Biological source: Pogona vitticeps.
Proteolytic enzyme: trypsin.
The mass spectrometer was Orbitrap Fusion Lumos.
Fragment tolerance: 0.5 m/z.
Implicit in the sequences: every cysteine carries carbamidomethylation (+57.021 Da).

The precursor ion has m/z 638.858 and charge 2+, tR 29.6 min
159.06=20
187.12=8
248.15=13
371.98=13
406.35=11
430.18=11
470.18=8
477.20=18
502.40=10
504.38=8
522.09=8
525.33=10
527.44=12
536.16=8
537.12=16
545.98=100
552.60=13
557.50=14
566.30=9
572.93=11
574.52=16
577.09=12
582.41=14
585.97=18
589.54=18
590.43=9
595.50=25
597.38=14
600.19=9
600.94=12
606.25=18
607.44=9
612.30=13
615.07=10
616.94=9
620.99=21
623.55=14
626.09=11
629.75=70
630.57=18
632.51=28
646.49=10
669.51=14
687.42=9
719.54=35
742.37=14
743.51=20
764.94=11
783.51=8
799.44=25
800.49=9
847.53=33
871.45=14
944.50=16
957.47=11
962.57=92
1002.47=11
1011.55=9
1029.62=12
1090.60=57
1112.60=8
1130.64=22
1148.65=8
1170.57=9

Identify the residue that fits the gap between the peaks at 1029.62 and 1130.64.
The gap is 101.02, which matches threonine (T), residue mass 101.05.

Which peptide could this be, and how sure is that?
SVKDKEIASATK [very high]

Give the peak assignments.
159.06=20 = a2
187.12=8 = b2
248.15=13 = y2
371.98=13 = none
406.35=11 = y4
430.18=11 = b4
470.18=8 = none
477.20=18 = y5
502.40=10 = none
504.38=8 = none
522.09=8 = none
525.33=10 = none
527.44=12 = none
536.16=8 = none
537.12=16 = none
545.98=100 = y10^2
552.60=13 = none
557.50=14 = none
566.30=9 = none
572.93=11 = none
574.52=16 = none
577.09=12 = none
582.41=14 = none
585.97=18 = none
589.54=18 = none
590.43=9 = none
595.50=25 = y11^2
597.38=14 = none
600.19=9 = none
600.94=12 = none
606.25=18 = none
607.44=9 = none
612.30=13 = none
615.07=10 = none
616.94=9 = none
620.99=21 = none
623.55=14 = none
626.09=11 = none
629.75=70 = prec-H2O^2
630.57=18 = none
632.51=28 = none
646.49=10 = none
669.51=14 = none
687.42=9 = b6
719.54=35 = y7
742.37=14 = none
743.51=20 = none
764.94=11 = none
783.51=8 = b7-NH3
799.44=25 = none
800.49=9 = none
847.53=33 = y8
871.45=14 = b8
944.50=16 = y9-H2O
957.47=11 = none
962.57=92 = y9
1002.47=11 = none
1011.55=9 = b10-H2O
1029.62=12 = b10
1090.60=57 = y10
1112.60=8 = b11-H2O
1130.64=22 = b11
1148.65=8 = none
1170.57=9 = none

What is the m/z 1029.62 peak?
m/z: 1029.62 | Ion: b10 | Description: the first 10 residues (SVKDKEIASA), charge 1+

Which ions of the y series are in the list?
y2, y4, y5, y7, y8, y9, y10 and y11.

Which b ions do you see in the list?
b2, b4, b6, b8, b10 and b11.